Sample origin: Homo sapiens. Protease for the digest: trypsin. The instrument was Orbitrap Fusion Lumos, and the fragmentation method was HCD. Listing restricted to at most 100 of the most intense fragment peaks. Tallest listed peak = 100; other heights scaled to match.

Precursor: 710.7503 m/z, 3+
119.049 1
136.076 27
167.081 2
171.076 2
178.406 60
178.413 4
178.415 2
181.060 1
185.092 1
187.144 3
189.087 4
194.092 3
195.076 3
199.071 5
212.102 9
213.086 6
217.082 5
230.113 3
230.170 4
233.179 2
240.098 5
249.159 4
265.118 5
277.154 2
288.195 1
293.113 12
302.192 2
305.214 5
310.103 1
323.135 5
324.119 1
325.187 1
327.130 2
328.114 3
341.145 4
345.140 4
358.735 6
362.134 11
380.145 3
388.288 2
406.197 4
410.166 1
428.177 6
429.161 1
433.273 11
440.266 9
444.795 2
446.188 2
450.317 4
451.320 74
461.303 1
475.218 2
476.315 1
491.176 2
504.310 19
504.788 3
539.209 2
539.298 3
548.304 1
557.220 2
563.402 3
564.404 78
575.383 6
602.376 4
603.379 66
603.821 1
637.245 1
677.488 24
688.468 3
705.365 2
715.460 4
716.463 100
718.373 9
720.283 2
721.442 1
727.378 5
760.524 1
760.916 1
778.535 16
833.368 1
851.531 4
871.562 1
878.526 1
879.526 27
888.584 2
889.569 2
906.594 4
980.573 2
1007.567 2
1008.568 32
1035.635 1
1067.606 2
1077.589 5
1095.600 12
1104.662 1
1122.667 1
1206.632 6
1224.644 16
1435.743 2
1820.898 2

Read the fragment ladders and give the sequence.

With a charge of 3+, the precursor at m/z 710.7503 amounts to 2129.229 Da as a neutral molecule.

y series, reading in from the C-terminus, initial value water plus a proton (19.018):
y1 451.320: +432.302 = K(+304.21)
y2 564.404: +113.084 = L/I
y3 677.488: +113.084 = L/I
y4 778.535: +101.047 = T
y5 906.594: +128.059 = Q
y6 1035.635: +129.041 = E
y7 1122.667: +87.032 = S
Step from the last y ion to MH+: 1007.57 = residues left unassigned

b series (read from the N-terminus; start 1.007, a proton):
b1 433.273: +432.266 = Q with the terminal +304.21
b2 504.310: +71.037 = A
b3 603.379: +99.069 = V
b4 716.463: +113.084 = L/I
b5 879.526: +163.063 = Y
b6 1008.568: +129.042 = E
b7 1095.600: +87.032 = S
b8 1224.644: +129.044 = E

The matched peptide is [TMTpro]-QAVIYESEQTLIK[TMTpro], calculated mass 2129.223 Da. These steps cannot tell L from I.

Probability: 99%
Annotated peaks:
136.076 Imm-Y
189.087 int. ES-CO
199.071 int. ES-H2O
212.102 int. QT-H2O
217.082 int. ES
230.113 int. QT
249.159 int. IY-CO
265.118 int. YE-CO
277.154 int. IY
293.113 int. YE
305.214 whole tag
327.130 int. SEQ-H2O
345.140 int. SEQ
362.134 int. YES-H2O
380.145 int. YES
406.197 int. IYE
433.273 b1
444.795 y5-H2O^2+
446.188 int. SEQT
451.320 y1
476.315 a2
504.310 b2
564.404 y2
575.383 a3
603.379 b3
677.488 y3
688.468 a4
716.463 b4
760.524 y4-H2O
778.535 y4
851.531 a5
879.526 b5
888.584 y5-H2O
889.569 y5-NH3
906.594 y5
980.573 a6
1008.568 b6
1035.635 y6
1067.606 a7
1077.589 b7-H2O
1095.600 b7
1104.662 y7-H2O
1122.667 y7
1206.632 b8-H2O
1224.644 b8
1435.743 b10-H2O